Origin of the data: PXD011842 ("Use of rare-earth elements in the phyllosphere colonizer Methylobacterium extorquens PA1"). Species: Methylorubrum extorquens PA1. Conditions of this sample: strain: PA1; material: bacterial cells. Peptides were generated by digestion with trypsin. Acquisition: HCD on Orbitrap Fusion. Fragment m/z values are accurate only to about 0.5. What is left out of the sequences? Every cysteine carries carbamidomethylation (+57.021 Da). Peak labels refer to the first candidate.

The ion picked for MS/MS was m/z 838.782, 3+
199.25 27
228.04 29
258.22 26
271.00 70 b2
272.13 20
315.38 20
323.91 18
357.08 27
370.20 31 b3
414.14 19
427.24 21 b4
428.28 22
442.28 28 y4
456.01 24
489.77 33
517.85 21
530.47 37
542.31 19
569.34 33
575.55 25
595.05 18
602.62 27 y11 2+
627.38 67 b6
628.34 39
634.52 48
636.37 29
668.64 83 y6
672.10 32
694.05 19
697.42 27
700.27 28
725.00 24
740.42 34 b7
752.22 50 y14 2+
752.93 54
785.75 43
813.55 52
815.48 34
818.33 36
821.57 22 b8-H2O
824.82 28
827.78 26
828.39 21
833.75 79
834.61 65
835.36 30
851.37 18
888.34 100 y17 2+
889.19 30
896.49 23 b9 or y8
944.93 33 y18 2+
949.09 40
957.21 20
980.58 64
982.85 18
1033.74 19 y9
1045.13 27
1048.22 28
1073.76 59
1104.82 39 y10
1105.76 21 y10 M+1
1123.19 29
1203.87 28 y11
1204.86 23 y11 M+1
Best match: (carb)-VQVGEALVGDGNEVAHIDLIIGPR - probable
Modifications: carbamylation on the N-terminus; Molecular formula: C109H180N32O36; Share of listed intensity explained: 33%; Bonds covered: 11 of 23; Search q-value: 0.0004; From protein: 5,6,7,8-tetrahydromethanopterin hydro-lyase (Mchl_2169, B7KXE2); Organism: Methylorubrum extorquens; Observed mass: 2513.324 Da; Residues the ladder does not order: V1-Q2, E5-A6, V8-D10, G11-E13, H16-D18, I21-R24